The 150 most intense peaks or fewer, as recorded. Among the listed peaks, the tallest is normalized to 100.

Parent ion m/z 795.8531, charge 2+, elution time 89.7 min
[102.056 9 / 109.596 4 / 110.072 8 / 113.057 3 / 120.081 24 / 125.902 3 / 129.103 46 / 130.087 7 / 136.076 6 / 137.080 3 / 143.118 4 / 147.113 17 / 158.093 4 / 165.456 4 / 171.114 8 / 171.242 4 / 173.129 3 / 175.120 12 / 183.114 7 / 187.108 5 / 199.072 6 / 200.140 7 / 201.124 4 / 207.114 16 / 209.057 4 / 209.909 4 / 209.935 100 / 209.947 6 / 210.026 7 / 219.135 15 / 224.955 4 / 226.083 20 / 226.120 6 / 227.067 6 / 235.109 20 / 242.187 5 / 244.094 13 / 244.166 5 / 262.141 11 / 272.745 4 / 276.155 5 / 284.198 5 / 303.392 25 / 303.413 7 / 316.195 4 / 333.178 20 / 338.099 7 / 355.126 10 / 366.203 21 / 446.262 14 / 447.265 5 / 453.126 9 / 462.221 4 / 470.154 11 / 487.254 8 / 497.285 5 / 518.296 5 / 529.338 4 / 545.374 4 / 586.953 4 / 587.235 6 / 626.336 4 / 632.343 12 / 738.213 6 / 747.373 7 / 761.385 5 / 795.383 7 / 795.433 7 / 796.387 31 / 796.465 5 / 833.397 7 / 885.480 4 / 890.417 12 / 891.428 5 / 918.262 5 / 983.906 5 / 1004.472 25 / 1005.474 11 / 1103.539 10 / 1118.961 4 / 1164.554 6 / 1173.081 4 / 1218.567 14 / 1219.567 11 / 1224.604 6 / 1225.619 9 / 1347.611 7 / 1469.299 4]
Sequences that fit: {"ENEDVNEEWLADK": "99%"}
Calculated monoisotopic mass: 1589.6845 Da
Cleavages seen: 10 of 12
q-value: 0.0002
Measured neutral mass: 1589.692 Da
Residues the ladder does not order: E1-N2, N6-E7
Explained peaks:
147.113  y1+
262.141  y2+
333.178  y3+
446.262  y4+
632.343  y5+
761.385  y6+
1004.472  y8+
1103.539  y9+
1218.567  y10+
1347.611  y11+
244.094  b2+
587.235  b5+
129.103  y1-H2O+
130.087  y1-NH3+
226.083  b2-H2O+
227.067  b2-NH3+
355.126  b3-H2O+
470.154  b4-H2O+
102.056  a1+
447.265  y4+ iso1
1005.474  y8+ iso1
1219.567  y10+ iso1

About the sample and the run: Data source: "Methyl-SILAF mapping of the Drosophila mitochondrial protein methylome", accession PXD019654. Organism(s): Drosophila melanogaster. The digesting enzyme was trypsin. Method used for fragmentation: HCD.